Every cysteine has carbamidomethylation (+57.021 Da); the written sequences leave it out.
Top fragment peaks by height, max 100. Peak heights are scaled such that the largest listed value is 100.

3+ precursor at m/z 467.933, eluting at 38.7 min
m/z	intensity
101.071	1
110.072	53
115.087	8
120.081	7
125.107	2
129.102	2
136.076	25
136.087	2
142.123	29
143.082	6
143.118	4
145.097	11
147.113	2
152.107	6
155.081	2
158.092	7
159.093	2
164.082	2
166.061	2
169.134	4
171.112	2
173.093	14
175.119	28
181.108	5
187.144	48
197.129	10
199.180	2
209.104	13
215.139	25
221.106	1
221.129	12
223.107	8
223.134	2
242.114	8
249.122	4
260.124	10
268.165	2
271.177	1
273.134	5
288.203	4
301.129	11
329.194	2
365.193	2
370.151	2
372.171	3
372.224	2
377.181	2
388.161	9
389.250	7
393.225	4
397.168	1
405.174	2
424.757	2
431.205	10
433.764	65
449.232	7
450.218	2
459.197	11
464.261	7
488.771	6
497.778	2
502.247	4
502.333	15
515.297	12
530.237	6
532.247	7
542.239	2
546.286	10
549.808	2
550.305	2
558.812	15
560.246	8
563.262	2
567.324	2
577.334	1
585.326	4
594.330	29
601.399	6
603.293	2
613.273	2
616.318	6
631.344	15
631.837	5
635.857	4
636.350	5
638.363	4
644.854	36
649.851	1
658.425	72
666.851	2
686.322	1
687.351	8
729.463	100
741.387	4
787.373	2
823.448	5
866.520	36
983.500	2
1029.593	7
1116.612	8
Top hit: ITASYHAGVLTLR (99%)
Modified residues: none | Calculated monoisotopic mass: 1400.7776 Da | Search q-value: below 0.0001 | From protein: Molecular chaperone Hsp18 (Small heat shock protein) (Hsp18, Q0RIJ5) | Taxon: Frankia alni | Order taken from the database: none
Annotation: 110.072 = imm(H) | 136.076 = imm(Y) | 145.097 = internal-TA-28 | 155.081 = internal-TA-18 | 158.092 = y1-17 | 173.093 = internal-TA | 175.119 = y1 | 181.108 = internal-HA-28 | 187.144 = a2 | 197.129 = b2-18 | 209.104 = internal-HA | 215.139 = b2 | 242.114 = internal-TAS-18 | 260.124 = internal-TAS | 268.165 = b3-18 | 271.177 = y2-17 | 273.134 = internal-YH-28 | 288.203 = y2 | 301.129 = internal-YH | 365.193 = internal-HAGV | 370.151 = internal-SYH-18 | 372.224 = y3-17 | 388.161 = internal-SYH | 389.250 = y3 | 424.757 = y8-18(2+) | 433.764 = y8(2+) | 459.197 = internal-ASYH | 502.333 = y4 | 515.297 = y9(2+) | 549.808 = y10-18(2+) | 550.305 = y10-18(2+) iso1 | 558.812 = y10(2+) | 585.326 = y11-18(2+) | 594.330 = y11(2+) | 601.399 = y5 | 644.854 = y12(2+) | 658.425 = y6 | 729.463 = y7 | 866.520 = y8 | 1029.593 = y9 | 1116.612 = y10
Looks chimeric with: RPEIAAANIAAFR (3+, m/z 467.27): 393.225 = y3 | 464.261 = y4 | 567.324 = b5 | 638.363 = b6 | 823.448 = b8

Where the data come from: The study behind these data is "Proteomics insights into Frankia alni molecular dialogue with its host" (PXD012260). Sample from Frankia alni ACN14a. The sample: strain: ACN14a. The peptides come from proteins digested with trypsin. Spectrometer: Q Exactive.